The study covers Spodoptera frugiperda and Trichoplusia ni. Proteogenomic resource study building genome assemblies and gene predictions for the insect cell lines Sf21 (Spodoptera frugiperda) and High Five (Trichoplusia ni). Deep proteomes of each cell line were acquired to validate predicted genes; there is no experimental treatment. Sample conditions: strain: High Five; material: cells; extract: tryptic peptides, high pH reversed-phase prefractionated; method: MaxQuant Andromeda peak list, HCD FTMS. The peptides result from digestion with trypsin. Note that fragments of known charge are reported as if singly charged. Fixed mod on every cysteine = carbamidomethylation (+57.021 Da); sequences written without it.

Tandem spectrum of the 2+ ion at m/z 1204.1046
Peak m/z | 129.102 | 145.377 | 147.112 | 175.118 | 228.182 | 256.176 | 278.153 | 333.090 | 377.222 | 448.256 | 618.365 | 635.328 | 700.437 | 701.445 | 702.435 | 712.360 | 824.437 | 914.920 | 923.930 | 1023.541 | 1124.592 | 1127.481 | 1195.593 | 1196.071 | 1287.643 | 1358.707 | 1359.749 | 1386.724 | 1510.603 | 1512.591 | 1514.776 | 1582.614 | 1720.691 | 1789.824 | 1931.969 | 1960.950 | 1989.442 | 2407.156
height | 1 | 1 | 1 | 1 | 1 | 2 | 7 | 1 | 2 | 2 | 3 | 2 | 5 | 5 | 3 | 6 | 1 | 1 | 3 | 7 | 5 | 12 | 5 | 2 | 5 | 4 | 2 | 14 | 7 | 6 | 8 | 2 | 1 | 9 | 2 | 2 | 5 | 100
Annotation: 129.10 [y1-H2O], 147.11 [y1], 228.18 [a2], 256.18 [b2], 278.15 [y2], 377.22 [y3], 448.26 [y4], 618.37 [y6], 635.33 [b11-H2O++], 712.36 [b6], 914.92 [b16-H2O++], 923.93 [b16++], 1023.54 [b9], 1124.59 [b10], 1195.59 [p-NH3++], 1287.64 [b11], 1386.72 [b12], 1514.78 [b13], 1789.82 [b15]
Hits:
  RVPETEPTITYVQCDGLAVMK [confident, 99%]
PTMs: only the fixed ones
Chemical formula: C104H171N27O34S2
Calculated mass: 2406.1923 Da
Explained intensity: 34%
Cleavages seen: 13 of 20
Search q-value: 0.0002
Measured neutral mass: 2406.195 Da